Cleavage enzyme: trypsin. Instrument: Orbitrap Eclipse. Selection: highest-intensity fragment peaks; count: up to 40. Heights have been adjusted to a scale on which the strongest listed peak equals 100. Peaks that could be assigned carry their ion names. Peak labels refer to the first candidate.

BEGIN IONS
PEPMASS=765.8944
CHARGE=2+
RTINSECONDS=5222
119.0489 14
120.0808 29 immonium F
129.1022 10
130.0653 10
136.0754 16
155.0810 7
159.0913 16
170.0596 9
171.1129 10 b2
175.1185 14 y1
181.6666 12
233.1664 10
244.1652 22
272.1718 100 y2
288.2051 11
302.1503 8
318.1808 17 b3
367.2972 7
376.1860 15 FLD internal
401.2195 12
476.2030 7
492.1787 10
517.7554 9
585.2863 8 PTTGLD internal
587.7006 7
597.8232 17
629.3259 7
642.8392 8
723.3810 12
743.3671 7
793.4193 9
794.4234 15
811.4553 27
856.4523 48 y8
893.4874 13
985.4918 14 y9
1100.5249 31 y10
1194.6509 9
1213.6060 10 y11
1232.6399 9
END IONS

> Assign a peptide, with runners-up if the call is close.
VAFLDEPTTGLDPR (firm)